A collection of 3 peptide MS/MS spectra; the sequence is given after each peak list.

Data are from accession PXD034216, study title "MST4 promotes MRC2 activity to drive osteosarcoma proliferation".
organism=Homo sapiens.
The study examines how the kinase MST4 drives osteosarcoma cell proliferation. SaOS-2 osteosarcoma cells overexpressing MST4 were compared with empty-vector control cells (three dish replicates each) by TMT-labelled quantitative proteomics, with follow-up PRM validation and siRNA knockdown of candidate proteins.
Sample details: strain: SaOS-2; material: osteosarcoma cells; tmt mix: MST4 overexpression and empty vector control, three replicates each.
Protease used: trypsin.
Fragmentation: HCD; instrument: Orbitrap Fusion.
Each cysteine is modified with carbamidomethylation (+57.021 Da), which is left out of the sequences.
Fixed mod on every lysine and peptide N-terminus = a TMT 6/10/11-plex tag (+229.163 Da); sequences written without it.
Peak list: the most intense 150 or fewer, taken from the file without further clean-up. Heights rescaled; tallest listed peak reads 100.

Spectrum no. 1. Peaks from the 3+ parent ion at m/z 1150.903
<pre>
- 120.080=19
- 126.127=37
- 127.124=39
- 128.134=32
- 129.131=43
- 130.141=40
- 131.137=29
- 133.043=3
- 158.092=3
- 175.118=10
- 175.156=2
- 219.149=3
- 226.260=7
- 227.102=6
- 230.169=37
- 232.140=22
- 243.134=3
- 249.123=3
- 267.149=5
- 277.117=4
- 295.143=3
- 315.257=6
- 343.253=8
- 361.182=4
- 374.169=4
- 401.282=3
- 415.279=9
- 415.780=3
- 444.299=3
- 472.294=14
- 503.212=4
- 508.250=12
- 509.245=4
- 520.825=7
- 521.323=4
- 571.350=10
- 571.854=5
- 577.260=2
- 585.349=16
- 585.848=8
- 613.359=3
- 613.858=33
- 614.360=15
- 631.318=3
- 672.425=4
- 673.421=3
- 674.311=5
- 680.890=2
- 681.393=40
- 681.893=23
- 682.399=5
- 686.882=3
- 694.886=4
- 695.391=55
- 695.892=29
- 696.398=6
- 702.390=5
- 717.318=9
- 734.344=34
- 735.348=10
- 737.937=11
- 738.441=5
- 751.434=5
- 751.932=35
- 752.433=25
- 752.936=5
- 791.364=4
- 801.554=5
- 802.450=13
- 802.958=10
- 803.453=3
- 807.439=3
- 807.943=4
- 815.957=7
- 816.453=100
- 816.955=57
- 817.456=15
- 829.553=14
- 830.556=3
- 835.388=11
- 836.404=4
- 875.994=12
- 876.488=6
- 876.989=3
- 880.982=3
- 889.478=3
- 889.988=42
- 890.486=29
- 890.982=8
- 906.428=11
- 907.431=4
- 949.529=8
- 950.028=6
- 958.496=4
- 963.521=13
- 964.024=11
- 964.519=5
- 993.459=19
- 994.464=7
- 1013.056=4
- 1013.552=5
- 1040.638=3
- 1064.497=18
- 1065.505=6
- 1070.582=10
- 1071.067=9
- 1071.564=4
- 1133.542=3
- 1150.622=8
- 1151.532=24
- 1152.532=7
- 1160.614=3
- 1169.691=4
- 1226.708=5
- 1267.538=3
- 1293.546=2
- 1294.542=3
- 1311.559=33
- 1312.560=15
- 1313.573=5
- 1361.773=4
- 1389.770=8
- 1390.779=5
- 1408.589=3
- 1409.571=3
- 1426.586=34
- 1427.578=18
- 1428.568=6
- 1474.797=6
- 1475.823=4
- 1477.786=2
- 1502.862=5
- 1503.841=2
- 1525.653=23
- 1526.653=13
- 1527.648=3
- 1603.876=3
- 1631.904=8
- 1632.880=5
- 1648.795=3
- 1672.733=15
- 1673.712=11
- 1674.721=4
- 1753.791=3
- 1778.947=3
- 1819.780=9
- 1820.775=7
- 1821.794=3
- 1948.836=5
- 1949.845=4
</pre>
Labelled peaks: [(175.12, "y1 +R"), (232.14, "y2 +G"), (361.18, "y3 +E"), (508.25, "y4 +F"), (734.34, "y6 +PE"), (835.39, "y7 +T"), (906.43, "y8 +A"), (993.46, "y9 +S"), (1064.50, "y10 +A"), (1311.56, "y12 +CS"), (1426.59, "y13 +D"), (1525.65, "y14 +V"), (1672.73, "y15 +F"), (1819.78, "y16 +F"), (1948.84, "y17 +E"), (343.25, "b1 +L"), (472.29, "b2 +E"), (829.55, "b3 +K"), (415.28, "b3(2+)"), (1040.64, "b5 +PN"), (520.83, "b5(2+)"), (1169.69, "b6 +E"), (585.35, "b6(2+)"), (1226.71, "b7 +G"), (613.86, "b7(2+)"), (1389.77, "b8 +Y"), (695.39, "b8(2+)"), (1502.86, "b9 +L"), (751.93, "b9(2+)"), (1631.90, "b10 +E"), (816.45, "b10(2+)"), (889.99, "b11(2+) +F"), (963.52, "b12(2+) +F"), (1013.06, "b13(2+) +V"), (158.09, "y1-NH3"), (717.32, "y6-NH3"), (1293.55, "y12-H2O"), (1294.54, "y12-NH3"), (1409.57, "y13-NH3"), (686.88, "b8-NH3(2+)"), (807.94, "b10-NH3(2+)"), (880.98, "b11-H2O(2+)"), (315.26, "a1"), (444.30, "a2"), (801.55, "a3"), (1361.77, "a8"), (227.10, "internal PE"), (243.13, "internal LE"), (249.12, "internal EF-CO"), (267.15, "internal FF-CO"), (277.12, "internal EF"), (295.14, "internal FF"), (374.17, "internal PEF"), (503.21, "internal PEFE"), (674.31, "internal PNEGYL"), (120.08, "F immonium"), (133.04, "C(cam) immonium"), (230.17, "intact tag"), (126.13, "reporter ion"), (127.12, "reporter ion"), (128.13, "reporter ion"), (129.13, "reporter ion"), (130.14, "reporter ion"), (131.14, "reporter ion"), (415.78, "b3(2+)+i"), (521.32, "b5(2+)+i"), (585.85, "b6(2+)+i"), (614.36, "b7(2+)+i"), (695.89, "b8(2+)+i"), (696.40, "b8(2+)+2i"), (735.35, "y6+i"), (752.43, "b9(2+)+i"), (752.94, "b9(2+)+2i"), (816.96, "b10(2+)+i"), (817.46, "b10(2+)+2i"), (830.56, "b3+i"), (890.49, "b11(2+)+i"), (890.98, "b11(2+)+2i"), (907.43, "y8+i"), (964.02, "b12(2+)+i"), (964.52, "b12(2+)+2i"), (994.46, "y9+i"), (1013.55, "b13(2+)+i"), (1065.51, "y10+i"), (1312.56, "y12+i"), (1313.57, "y12+2i"), (1390.78, "b8+i"), (1427.58, "y13+i"), (1526.65, "y14+i"), (1527.65, "y14+2i"), (1820.78, "y16+i"), (1821.79, "y16+2i"), (1949.85, "y17+i")]
Candidate peptides:
1. LEKPNEGYLEFFVDCSASATPEFEGR [firm, 99%]
Share of listed intensity explained: 79%
Observed mass: 3449.687 Da

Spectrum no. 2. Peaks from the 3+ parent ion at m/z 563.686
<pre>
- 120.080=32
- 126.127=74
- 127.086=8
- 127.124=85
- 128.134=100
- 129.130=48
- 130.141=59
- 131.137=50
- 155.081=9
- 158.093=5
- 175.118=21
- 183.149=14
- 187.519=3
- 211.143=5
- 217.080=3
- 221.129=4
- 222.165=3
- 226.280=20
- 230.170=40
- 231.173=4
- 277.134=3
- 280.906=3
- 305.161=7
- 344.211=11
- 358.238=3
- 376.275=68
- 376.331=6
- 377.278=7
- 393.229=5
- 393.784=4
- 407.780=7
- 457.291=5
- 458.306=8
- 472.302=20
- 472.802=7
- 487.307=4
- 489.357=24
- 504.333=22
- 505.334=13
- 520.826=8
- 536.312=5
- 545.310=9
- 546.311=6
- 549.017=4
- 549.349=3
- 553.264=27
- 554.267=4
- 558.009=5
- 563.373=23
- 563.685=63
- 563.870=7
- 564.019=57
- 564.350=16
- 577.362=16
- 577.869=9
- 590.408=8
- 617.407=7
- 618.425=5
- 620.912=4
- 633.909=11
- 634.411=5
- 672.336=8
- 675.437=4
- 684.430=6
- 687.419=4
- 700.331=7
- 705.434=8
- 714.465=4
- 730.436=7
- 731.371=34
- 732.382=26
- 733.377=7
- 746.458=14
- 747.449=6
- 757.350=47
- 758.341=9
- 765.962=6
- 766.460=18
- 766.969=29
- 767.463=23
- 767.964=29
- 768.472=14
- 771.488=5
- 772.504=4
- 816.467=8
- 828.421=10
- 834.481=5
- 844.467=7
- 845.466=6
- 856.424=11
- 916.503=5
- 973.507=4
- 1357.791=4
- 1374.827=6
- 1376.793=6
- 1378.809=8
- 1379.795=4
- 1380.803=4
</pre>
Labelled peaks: [(175.12, "y1 +R"), (536.31, "y4 +LTF"), (746.46, "y6 +PL"), (344.21, "b1 +N"), (457.29, "b2 +L"), (407.78, "b3(2+) +K"), (472.30, "b4(2+) +E"), (520.83, "b5(2+) +P"), (577.36, "b6(2+) +L"), (633.91, "b7(2+) +L"), (684.43, "b8(2+) +T"), (158.09, "y1-NH3"), (305.16, "y2-NH3"), (675.44, "b8-H2O(2+)"), (558.01, "p-NH3(3+)"), (563.69, "p(3+)"), (120.08, "F immonium"), (230.17, "intact tag"), (126.13, "reporter ion"), (127.12, "reporter ion"), (128.13, "reporter ion"), (129.13, "reporter ion"), (130.14, "reporter ion"), (131.14, "reporter ion"), (231.17, "intact tag+i"), (472.80, "b4(2+)+i"), (564.02, "p(3+)+i"), (564.35, "p(3+)+2i"), (634.41, "b7(2+)+i")]
Candidate peptides:
1. NLKEPLLTFR [firm, 99%]
Share of listed intensity explained: 52%
Observed mass: 1688.036 Da

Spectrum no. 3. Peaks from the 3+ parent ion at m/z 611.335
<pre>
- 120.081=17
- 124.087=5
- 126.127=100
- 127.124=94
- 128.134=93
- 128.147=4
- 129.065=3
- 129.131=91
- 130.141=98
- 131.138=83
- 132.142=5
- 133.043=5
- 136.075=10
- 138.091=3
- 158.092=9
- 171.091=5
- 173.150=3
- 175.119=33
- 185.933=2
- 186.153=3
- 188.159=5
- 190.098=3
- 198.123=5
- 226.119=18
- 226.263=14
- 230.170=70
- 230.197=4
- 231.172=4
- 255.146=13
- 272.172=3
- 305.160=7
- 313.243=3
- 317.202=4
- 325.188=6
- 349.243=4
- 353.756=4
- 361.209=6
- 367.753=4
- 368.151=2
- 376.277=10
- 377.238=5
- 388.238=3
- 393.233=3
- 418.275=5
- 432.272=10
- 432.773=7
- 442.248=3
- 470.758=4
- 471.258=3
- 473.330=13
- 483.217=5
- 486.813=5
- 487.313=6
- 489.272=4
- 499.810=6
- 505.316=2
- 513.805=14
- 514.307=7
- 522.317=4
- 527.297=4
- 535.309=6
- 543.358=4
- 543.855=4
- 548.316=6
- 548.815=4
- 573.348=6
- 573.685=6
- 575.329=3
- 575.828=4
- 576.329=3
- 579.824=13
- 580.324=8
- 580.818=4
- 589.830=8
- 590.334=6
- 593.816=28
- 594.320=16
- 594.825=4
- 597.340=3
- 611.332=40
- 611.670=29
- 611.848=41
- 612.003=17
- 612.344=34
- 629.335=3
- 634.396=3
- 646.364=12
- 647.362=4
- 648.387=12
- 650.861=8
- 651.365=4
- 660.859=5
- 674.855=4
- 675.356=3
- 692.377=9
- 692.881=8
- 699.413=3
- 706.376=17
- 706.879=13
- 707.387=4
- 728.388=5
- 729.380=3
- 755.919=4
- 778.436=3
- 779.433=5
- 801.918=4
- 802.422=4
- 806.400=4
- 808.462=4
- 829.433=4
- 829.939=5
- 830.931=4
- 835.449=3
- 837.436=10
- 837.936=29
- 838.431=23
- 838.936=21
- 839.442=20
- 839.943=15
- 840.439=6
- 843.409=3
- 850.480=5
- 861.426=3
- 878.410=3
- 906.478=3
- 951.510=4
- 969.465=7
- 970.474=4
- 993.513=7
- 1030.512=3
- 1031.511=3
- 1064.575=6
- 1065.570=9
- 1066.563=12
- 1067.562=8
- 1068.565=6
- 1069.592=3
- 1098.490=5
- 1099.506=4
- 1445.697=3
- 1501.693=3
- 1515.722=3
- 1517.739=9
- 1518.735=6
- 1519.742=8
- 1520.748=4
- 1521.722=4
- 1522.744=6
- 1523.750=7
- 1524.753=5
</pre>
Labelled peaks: [(175.12, "y1 +R"), (646.36, "y5"), (806.40, "y6 +C"), (969.47, "y7 +Y"), (1098.49, "y8 +E"), (728.39, "y9(2+) +K"), (377.24, "b1 +F"), (367.75, "b2(2+) +K"), (432.27, "b3(2+) +E"), (513.81, "b4(2+) +Y"), (593.82, "b5(2+) +C"), (706.38, "b7(2+) +PQ"), (755.92, "b8(2+) +V"), (829.43, "b9(2+) +F"), (158.09, "y1-NH3"), (305.16, "y2-NH3"), (629.34, "y5-NH3"), (349.24, "a1"), (611.33, "p(3+)"), (325.19, "internal PQV"), (120.08, "F immonium"), (133.04, "C(cam) immonium"), (136.08, "Y immonium"), (230.17, "intact tag"), (126.13, "reporter ion"), (127.12, "reporter ion"), (128.13, "reporter ion"), (129.13, "reporter ion"), (130.14, "reporter ion"), (131.14, "reporter ion"), (132.14, "reporter ion+i"), (231.17, "intact tag+i"), (432.77, "b3(2+)+i"), (514.31, "b4(2+)+i"), (594.32, "b5(2+)+i"), (594.83, "b5(2+)+2i"), (611.67, "p(3+)+i"), (612.00, "p(3+)+2i"), (647.36, "y5+i"), (706.88, "b7(2+)+i"), (707.39, "b7(2+)+2i"), (829.94, "b9(2+)+i"), (970.47, "y7+i")]
Candidate peptides:
1. FKEYCPQVFR [firm, 99%]
Share of listed intensity explained: 58%
Observed mass: 1830.983 Da